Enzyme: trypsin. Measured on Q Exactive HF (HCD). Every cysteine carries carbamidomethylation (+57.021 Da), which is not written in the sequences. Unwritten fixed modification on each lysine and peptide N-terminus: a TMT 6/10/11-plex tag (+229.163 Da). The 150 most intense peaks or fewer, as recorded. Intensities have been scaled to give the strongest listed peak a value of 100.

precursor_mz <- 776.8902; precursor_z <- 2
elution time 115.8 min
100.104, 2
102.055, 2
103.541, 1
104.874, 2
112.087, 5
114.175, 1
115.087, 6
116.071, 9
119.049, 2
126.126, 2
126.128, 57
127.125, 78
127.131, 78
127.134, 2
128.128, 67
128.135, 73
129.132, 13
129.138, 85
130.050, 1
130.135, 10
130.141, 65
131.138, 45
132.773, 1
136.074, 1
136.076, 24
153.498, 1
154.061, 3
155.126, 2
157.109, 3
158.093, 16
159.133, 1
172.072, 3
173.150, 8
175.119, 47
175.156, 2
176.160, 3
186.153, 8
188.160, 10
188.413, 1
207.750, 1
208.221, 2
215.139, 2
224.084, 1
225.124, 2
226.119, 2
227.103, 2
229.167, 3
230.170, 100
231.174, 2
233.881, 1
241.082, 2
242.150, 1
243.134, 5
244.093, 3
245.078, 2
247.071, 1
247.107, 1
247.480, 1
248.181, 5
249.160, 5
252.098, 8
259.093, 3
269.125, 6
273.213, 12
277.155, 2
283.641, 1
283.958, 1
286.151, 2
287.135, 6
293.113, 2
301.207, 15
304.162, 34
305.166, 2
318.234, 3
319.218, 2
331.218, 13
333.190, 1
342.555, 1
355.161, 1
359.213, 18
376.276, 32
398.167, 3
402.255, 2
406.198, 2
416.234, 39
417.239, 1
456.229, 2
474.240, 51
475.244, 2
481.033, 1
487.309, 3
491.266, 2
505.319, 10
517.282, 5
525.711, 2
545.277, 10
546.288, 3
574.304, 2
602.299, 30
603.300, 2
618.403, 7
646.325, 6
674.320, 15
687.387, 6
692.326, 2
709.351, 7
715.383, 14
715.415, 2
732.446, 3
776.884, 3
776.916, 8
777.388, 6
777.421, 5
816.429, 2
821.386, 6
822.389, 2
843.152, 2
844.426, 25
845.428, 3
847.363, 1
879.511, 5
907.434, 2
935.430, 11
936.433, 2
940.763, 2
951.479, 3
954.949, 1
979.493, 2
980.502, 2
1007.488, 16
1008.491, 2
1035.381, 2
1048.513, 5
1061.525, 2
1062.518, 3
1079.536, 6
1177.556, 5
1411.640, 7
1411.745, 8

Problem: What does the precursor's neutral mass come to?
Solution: Neutral mass: 1551.766 Da; formula: (m/z − 1.00728) × 2.

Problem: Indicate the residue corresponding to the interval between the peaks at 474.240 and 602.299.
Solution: Here the gap is 128.059, a match for glutamine (Q) with its residue mass of 128.059.

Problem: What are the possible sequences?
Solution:
  EDQLEYLEER | 99%

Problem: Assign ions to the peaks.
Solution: immonium E = 102.055, immonium R-NH3 = 112.087, tag reporter = 126.126, tag reporter = 126.128, tag reporter = 127.125, tag reporter = 127.131, tag reporter = 127.134, tag reporter = 128.128, tag reporter = 128.135, tag reporter = 129.132, tag reporter = 129.138, tag reporter = 130.135, tag reporter = 130.141, tag reporter = 131.138, immonium Y = 136.076, y1-H2O = 157.109, y1-NH3 = 158.093, y1 = 175.119, internal LE-CO = 215.139, internal LE-H2O = 225.124, intact tag = 230.170, intact tag iso1 = 231.174, internal EE-H2O = 241.082, internal QL = 242.150, internal LE = 243.134, internal DQ = 244.093, internal YL-CO = 249.160, internal EE = 259.093, internal YL = 277.155, y2-H2O = 286.151, y2-NH3 = 287.135, internal EY = 293.113, y2 = 304.162, y2 iso1 = 305.166, a1 = 331.218, b1 = 359.213, internal LEY = 406.198, b2-H2O = 456.229, b2 = 474.240, b2 iso1 = 475.244, y4 = 546.288, a3 = 574.304, b3 = 602.299, b3 iso1 = 603.300, a4 = 687.387, y5-NH3 = 692.326, y5 = 709.351, b4 = 715.383, precursor++ = 776.884, a5 = 816.429, b5 = 844.426, b5 iso1 = 845.428, y7 = 951.479, a6 = 979.493, a6 iso1 = 980.502, b6 = 1007.488, b6 iso1 = 1008.491, y8-H2O = 1061.525, y8-NH3 = 1062.518, y8 = 1079.536
Likely co-fragmented peptide: ADEEFNIEK (2+, m/z 776.92): y1 = 376.276, b2 = 416.234, y2 = 505.319, b3 = 545.277, y3 = 618.403, b4 = 674.320, y4 = 732.446, b5 = 821.386, y5 = 879.511, b6 = 935.430, b7 = 1048.513, b8 = 1177.556